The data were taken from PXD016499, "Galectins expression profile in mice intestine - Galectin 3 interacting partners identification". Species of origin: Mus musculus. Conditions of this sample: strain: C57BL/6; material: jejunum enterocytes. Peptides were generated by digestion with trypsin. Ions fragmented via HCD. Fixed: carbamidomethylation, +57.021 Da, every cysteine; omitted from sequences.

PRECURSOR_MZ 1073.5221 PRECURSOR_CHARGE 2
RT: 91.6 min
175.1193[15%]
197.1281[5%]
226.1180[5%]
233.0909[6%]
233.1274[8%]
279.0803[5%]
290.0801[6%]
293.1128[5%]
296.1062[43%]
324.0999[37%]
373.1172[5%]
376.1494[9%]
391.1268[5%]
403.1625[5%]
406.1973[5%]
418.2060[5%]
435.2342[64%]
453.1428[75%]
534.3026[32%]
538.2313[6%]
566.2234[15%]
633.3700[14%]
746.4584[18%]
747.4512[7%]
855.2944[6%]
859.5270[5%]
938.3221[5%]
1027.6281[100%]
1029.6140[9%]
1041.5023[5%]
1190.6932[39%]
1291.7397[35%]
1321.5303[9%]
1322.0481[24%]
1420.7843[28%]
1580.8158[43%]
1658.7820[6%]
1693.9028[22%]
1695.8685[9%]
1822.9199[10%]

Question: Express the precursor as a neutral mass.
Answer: 2145.030 Da. Working: subtract the proton mass 1.00728 from the m/z, then multiply by 2.

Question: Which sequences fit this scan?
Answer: CYELCETYPALLVVPYR
Estimated probability: 0.99

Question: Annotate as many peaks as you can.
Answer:
175.1193	y1 +R
435.2342	y3 +PY
534.3026	y4 +V
633.3700	y5 +V
746.4584	y6 +L
859.5270	y7 +L
1027.6281	y9 +PA
1190.6932	y10 +Y
1291.7397	y11 +T
1420.7843	y12 +E
1580.8158	y13 +C
1693.9028	y14 +L
1822.9199	y15 +E
324.0999	b2 +CY
453.1428	b3 +E
566.2234	b4 +L
855.2944	b6 +CE
418.2060	y3-NH3
938.3221	b7-H2O
296.1062	a2
538.2313	a4
197.1281	int VP
290.0801	int CE
293.1128	int YE
373.1172	int CET-H2O
391.1268	int CET
403.1625	int ELC
406.1973	int YEL

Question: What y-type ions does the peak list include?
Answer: y1, y3, y4, y5, y6, y7, y9, y10, y11, y12, y13, y14 and y15.

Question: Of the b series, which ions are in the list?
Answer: b2, b3, b4 and b6.

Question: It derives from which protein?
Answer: Myotubularin (Mtm1, Q9Z2C5), residues 191 to 207 (not unique: other genes encoding it, 2).

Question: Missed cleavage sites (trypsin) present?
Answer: Missed cleavages: none.